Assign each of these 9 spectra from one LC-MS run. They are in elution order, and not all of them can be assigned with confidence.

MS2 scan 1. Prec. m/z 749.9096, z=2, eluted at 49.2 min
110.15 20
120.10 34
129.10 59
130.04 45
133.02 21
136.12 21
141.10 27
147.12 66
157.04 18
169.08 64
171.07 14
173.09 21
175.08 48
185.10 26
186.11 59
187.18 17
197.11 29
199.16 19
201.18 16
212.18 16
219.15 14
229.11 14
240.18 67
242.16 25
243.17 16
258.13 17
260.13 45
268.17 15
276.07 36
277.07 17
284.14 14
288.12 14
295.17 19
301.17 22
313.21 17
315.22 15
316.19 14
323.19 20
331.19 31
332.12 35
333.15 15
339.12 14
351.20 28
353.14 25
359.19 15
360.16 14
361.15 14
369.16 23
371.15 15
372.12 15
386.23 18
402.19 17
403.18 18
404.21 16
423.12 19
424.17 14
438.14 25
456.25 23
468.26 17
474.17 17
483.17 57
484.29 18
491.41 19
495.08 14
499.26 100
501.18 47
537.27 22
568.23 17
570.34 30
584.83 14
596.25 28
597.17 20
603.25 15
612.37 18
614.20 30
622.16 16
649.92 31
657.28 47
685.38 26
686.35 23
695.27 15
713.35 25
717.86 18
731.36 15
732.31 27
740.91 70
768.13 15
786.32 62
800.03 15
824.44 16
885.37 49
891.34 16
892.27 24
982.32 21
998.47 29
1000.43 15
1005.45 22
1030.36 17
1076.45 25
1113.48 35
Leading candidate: EAK[Carbamidomethyl]DLVESAPAALK [70%]
Neutral mass: 1497.805 Da
Assignments:
499.26: y5
740.91: parent-H2O++
147.12: y1
786.32: y8
129.10: y1-H2O
483.17: b4-H2O
885.37: y9
657.28: y7
501.18: b4
260.13: y2
1113.48: y11
331.19: y3
649.92: y12++
614.20: b5
570.34: y6
998.47: y10
596.25: b5-H2O
685.38: y13++ or a6
713.35: b6
369.16: b3-NH3
173.09: a2
386.23: b3
484.29: b4-H2O M+1
402.19: y4
695.27: b6-H2O
1000.43: b9

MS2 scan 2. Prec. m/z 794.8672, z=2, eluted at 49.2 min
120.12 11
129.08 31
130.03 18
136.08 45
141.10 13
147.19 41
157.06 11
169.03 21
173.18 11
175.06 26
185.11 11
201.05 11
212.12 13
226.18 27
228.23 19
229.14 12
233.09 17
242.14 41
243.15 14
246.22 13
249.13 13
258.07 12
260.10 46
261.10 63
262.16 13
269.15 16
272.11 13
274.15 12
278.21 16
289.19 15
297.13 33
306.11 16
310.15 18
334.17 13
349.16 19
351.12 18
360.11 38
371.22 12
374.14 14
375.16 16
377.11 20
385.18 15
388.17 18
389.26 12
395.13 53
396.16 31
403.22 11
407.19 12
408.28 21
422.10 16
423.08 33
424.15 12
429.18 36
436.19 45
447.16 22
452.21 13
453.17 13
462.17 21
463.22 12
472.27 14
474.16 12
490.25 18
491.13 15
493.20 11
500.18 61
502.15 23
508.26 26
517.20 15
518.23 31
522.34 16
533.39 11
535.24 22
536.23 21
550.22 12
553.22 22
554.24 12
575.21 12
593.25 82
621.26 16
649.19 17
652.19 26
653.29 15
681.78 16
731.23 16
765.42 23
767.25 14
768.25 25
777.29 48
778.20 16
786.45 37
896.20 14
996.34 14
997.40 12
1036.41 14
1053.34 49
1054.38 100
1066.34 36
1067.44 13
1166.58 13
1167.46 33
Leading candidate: N[Deamidated]SGYIGTQDVTYNR [95%]
Mods: deamidation on N1; Molecular formula: C67H101N19O26; Error: +2.1 ppm; Neutral mass: 1587.720 Da
Assignments:
593.25: b6
395.13: a4
1053.34: y9
260.10: b3
136.08: imm(Y)
423.08: b4
518.23: b5-H2O or y9-H2O++
508.26: a5
175.06: y1 or a2
652.19: y5
553.22: y4
535.24: y4-H2O
289.19: y2
767.25: y6
996.34: y8
1036.41: b10
1166.58: y10
452.21: y3
272.11: y2-NH3
424.15: b4 M+1
575.21: b6-H2O
157.06: y1-H2O

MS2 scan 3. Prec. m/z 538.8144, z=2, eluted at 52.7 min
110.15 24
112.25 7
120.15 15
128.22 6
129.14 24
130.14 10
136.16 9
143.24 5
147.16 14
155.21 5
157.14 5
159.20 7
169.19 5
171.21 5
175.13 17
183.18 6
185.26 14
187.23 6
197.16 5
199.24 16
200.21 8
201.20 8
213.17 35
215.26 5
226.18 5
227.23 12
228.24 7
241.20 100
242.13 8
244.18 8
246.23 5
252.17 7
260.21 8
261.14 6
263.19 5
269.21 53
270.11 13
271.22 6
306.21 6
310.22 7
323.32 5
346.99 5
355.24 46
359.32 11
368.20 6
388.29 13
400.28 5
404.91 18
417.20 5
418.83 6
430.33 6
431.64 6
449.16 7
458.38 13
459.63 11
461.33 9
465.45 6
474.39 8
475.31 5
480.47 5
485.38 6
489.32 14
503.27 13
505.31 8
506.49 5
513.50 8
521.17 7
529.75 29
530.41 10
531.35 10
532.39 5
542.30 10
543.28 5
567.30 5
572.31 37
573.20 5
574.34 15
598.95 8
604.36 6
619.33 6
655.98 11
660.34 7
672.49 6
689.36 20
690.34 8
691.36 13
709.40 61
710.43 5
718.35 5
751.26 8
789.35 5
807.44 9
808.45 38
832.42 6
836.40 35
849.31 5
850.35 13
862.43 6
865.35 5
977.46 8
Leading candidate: [Delta:H(2)C(2)]-ELVHNVALR [75%]
Neutral mass: 1075.614 Da
Assignments:
241.20: a2
709.40: y6
269.21: b2
355.24: y6++
808.45: y7
572.31: y5
529.75: parent-H2O++
110.15: imm(H)
404.91: y7++
175.13: y1
691.36: y6-H2O
458.38: y4
359.32: y3
461.33: y8++
505.31: b4
619.33: b5
368.20: b3
573.20: y5 M+1
718.35: b6
710.43: y6 M+1
157.14: y1-H2O
789.35: b7

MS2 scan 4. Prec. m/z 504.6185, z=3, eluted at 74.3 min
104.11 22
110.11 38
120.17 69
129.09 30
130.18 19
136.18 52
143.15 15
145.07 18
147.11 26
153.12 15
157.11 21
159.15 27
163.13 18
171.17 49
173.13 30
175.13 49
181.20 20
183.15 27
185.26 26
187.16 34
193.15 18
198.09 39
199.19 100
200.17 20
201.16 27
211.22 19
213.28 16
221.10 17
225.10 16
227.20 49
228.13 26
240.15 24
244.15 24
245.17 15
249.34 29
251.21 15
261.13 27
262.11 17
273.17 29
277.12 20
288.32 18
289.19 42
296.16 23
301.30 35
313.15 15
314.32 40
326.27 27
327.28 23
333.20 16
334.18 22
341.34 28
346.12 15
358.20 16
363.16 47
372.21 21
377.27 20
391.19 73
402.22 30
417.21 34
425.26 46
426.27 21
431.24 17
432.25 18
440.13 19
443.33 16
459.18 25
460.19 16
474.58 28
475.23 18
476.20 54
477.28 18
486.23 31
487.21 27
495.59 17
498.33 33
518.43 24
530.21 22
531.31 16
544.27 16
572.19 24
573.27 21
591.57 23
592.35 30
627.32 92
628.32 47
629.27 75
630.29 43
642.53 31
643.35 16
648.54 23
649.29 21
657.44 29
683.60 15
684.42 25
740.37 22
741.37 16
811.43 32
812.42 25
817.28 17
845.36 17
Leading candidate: GSALFSHALPILER selected as M+1 [99%]
Mods: none; Molecular formula: C69H111N19O19; Neutral mass: 1510.834 Da (M+1 peak)
Assignments:
627.32: y5
120.17: imm(F)
476.20: b5
175.13: y1
628.32: y5 M+1
314.32: y5++
198.09: b3-H2O
110.11: imm(H)
417.21: y3
498.33: parent-H2O+++
811.43: y7
518.43: y9++
648.54: y11++
740.37: y6
530.21: y4
157.11: y1-H2O
477.28: b5 M+1
145.07: b2

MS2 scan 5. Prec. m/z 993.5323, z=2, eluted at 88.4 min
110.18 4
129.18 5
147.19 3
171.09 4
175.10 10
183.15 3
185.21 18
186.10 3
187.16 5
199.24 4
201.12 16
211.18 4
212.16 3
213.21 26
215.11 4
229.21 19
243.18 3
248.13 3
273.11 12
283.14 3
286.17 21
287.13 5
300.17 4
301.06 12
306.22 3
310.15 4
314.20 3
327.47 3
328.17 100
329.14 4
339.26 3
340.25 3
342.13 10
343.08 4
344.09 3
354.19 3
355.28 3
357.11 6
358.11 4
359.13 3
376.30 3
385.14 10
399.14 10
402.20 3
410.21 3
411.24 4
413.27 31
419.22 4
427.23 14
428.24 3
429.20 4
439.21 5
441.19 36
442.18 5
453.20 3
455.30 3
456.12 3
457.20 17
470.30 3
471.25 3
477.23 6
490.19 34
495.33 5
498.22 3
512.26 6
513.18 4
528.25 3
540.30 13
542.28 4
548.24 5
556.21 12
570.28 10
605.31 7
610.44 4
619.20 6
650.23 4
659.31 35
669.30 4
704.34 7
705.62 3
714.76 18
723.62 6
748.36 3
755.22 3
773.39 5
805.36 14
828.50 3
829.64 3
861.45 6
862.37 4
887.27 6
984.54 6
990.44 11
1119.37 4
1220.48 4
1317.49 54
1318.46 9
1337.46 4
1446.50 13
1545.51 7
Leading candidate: LVDIVEPTEK[Carbamidomethyl]TVDALMR [75%]
Neutral mass: 1985.050 Da
Assignments:
328.17: b3
1317.49: y11
441.19: b4
659.31: y11++
490.19: y4
413.27: a4
213.21: b2
185.21: a2
714.76: y12-H2O++
805.36: y7
1446.50: y12
540.30: b5
990.44: y8
175.10: y1
1318.46: y11 M+1
704.34: y6
605.31: y5
984.54: parent-H2O++
512.26: a5
773.39: y13++
442.18: b4 M+1
669.30: b6
310.15: b3-H2O
419.22: y3
1220.48: y10
300.17: a3
306.22: y2
748.36: b7-H2O
402.20: y3-NH3

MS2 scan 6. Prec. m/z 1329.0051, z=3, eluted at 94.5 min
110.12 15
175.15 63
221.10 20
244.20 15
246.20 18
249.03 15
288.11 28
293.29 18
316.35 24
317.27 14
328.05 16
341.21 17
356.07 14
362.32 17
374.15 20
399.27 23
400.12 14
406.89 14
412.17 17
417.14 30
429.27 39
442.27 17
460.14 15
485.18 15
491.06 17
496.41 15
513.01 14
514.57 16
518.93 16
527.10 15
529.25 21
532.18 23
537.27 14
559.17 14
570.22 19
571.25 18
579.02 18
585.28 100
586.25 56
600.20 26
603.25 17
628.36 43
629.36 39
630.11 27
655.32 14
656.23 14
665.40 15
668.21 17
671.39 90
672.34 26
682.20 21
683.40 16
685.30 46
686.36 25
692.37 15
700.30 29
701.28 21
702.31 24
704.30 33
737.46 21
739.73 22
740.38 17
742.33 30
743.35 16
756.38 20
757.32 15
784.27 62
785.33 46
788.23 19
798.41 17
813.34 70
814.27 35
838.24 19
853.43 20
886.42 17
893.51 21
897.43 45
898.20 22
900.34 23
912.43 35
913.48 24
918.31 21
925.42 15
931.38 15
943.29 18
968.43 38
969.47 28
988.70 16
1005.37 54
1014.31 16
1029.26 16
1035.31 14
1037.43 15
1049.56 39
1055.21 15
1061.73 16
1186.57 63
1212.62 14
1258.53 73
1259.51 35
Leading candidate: TFLEHGVLASLNTDDPAVQ[Deamidated]GVDIIHEYHVAAPAAGLSR [70%]; alternatively TFLEHGVLASLN[Deamidated]TDDPAVQGVDIIHEYHVAAPAAGLSR [10%]
Too few site-determining ions to place the modification firmly.
Neutral mass: 3983.993 Da
Assignments (best match):
585.28: b11++
671.39: y7
813.34: y9
175.15: y1
1186.57: y23++
784.27: b7
1005.37: b19++
685.30: b6
897.43: b8
628.36: b5
1049.56: y11
968.43: b9
912.43: y10
814.27: y9 M+1
742.33: y8
969.47: b9 M+1
672.34: y7 M+1
686.36: b6 M+1
913.48: y10 M+1
221.10: a2
362.32: b3
491.06: b4
988.70: y19++
743.35: y8 M+1
1037.43: b10-H2O
110.12: imm(H)
249.03: b2
692.37: b13++
1212.62: y12

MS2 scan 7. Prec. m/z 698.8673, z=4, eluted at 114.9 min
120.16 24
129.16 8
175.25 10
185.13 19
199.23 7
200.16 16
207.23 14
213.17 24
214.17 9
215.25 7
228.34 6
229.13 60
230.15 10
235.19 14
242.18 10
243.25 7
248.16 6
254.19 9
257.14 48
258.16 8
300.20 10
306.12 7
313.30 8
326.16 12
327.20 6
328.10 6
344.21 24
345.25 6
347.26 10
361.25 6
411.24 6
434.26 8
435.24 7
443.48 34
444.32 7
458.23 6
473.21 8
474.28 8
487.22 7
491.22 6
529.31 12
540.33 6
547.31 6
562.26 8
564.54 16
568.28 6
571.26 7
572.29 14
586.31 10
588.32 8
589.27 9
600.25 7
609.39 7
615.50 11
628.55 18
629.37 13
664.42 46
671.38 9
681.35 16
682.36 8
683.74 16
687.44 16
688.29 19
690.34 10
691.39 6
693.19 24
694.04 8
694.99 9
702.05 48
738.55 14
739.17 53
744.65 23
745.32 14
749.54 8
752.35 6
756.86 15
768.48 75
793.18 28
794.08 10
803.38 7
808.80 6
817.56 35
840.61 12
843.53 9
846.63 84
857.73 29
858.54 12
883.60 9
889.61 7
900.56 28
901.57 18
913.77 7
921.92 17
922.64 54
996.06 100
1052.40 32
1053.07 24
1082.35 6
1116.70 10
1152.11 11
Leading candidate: [Delta:H(2)C(2)]-TESFAQLFEESLKEIETRPGSIVR [80%]
Neutral mass: 2791.440 Da
Assignments:
768.48: y20+++
229.13: a2
702.05: y18+++
257.14: b2
664.42: y17+++
817.56: y21+++
443.48: y8++
1052.40: y18++
857.73: y15++
793.18: y14++
344.21: b3
120.16: imm(F)
693.19: y12++
744.65: y19+++
628.55: y6
921.92: y16++
564.54: y10++
572.29: y15+++
326.16: b3-H2O
529.31: y14+++
690.34: b6
175.25: y1
749.54: y13++
473.21: b4-H2O
562.26: b5
803.38: b7
491.22: b4
691.39: b6 M+1

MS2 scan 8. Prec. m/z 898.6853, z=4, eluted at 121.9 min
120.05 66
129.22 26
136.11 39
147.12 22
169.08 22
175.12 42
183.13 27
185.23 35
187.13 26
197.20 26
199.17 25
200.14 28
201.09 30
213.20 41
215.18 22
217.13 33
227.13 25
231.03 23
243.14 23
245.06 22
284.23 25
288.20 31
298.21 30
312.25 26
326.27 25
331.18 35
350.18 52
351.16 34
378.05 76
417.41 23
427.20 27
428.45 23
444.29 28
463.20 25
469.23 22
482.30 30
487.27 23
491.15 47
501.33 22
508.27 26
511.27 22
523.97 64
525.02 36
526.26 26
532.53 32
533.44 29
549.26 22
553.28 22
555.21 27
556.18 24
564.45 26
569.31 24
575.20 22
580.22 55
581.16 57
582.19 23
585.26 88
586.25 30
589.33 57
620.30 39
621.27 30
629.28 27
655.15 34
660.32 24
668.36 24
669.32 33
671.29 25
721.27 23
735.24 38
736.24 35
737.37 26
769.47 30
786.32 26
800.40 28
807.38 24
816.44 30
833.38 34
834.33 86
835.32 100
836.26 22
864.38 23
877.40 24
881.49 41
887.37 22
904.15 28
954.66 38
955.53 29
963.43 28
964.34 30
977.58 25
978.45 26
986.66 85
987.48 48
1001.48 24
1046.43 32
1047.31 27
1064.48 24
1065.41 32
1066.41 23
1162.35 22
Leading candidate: [Acetyl]-MGFIEDVETIMAQIPEGHQTALFSATM[Oxidation]PEAIR [85%]
Mods: acetylation on the N-terminus and oxidation on M27; Molecular formula: C157H247N39O51S3; Error: +0.7 ppm; Neutral mass: 3590.712 Da
Assignments:
585.26: y5
834.33: b7
986.66: y18++
378.05: b3
120.05: imm(F)
350.18: a3
491.15: b4
175.12: y1
620.30: b5
735.24: b6
833.38: y7
1046.43: b9-H2O
288.20: y2
586.25: y5 M+1
963.43: b8
1047.31: b9-H2O M+1
463.20: a4
1064.48: b9
231.03: b2
887.37: y8-NH3

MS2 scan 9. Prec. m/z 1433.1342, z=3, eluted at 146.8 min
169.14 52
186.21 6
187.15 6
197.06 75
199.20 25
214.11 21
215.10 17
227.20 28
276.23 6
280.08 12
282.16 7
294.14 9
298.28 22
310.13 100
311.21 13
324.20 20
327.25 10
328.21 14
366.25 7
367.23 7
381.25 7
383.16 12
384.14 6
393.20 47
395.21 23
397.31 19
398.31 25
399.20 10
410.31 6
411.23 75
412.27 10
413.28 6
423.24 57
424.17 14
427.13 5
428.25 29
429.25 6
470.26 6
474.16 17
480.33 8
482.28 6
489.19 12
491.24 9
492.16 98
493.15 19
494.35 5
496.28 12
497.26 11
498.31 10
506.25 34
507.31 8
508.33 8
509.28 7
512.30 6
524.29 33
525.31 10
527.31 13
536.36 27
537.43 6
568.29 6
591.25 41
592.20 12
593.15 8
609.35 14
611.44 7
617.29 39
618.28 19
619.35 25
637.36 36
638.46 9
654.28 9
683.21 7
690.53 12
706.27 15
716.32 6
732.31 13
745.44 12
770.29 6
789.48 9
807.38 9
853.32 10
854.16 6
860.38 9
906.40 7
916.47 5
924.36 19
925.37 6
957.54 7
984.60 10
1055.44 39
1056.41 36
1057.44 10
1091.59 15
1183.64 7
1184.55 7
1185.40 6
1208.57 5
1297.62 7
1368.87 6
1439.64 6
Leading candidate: ILPVLTPTVVVGTDLETLALRPDAYILTLANVAFDVPTM[Oxidation]K selected as M+1 [90%]
Mods: oxidation on M39; Molecular formula: C198H327N45O58S; Neutral mass: 4296.381 Da (M+1 peak)
Assignments:
492.16: y4
423.24: b4
591.25: y5
1055.44: y29+++
637.36: b6
227.20: b2
536.36: b5
619.35: b6-H2O
199.20: a2
395.21: y3
324.20: b3
493.15: y4 M+1
924.36: y8
474.16: y4-H2O
706.27: y6
609.35: a6
424.17: b4 M+1
592.20: y5 M+1
853.32: y7
638.46: b6 M+1
294.14: y2
508.33: a5
925.37: y8 M+1
512.30: y9++
854.16: y7 M+1
537.43: b5 M+1
1208.57: y11
916.47: b9-H2O
427.13: y7++

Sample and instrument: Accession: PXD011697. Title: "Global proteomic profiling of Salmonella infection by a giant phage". The sample material stems from Salmonella phage SPN3US. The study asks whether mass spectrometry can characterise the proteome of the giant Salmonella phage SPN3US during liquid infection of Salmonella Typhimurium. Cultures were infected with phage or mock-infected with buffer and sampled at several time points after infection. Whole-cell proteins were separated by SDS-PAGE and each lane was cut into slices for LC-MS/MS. Sample conditions: material: cells; medium: M9CA medium with glucose. enzyme=trypsin. The peptides were measured on Orbitrap Fusion Lumos. MS2 resolution: low (0.5 m/z tolerance).